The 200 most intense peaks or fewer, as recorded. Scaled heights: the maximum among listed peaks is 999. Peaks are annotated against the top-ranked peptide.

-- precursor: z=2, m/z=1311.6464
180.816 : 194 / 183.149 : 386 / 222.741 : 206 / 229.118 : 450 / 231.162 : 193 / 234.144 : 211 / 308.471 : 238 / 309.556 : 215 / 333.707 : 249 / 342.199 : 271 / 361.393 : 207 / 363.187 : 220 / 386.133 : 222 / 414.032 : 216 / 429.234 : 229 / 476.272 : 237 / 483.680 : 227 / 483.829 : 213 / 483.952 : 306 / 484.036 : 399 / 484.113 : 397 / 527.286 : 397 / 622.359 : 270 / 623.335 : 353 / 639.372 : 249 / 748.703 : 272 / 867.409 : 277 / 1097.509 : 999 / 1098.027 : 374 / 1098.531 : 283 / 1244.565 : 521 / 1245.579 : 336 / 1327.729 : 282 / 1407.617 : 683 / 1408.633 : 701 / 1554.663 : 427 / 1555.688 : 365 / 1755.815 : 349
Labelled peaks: 234.144: y2 +SK | 363.187: y3 +E | 476.272: y4 +I | 623.335: y5 +F | 867.409: y7 +DE | 1097.509: y9 +TE | 1244.565: y10 +F | 1407.617: y11 +Y | 229.118: b2 +EV | 342.199: b3 +L | 429.234: b4 +S | 639.372: b6 +PI
Peptide: EVLSPITQSLFYFTEDEFIESK (99%)
PTMs: none
Molecular formula: C122H180N24O40
Calculated mass: 2621.2789 Da
Error: -0.2 ppm
Explained intensity: 37%
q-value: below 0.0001
Protein: Anaerobic sulfite reductase subunit AsrA (asrA, A0ABV1DC28)
Location: 64-85
Taxon: Enterocloster hominis
Order not fixed by the main ion series: E1-V2, P5-I6, T7-F11, T14-E15, D16-E17, S21-K22

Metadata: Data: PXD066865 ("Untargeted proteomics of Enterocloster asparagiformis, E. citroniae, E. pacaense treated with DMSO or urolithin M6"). Sample details: material: cell lysate; treatment: vehicle (DMSO); time: 4 h. Digested with trypsin. Instrument for these spectra: Orbitrap Fusion.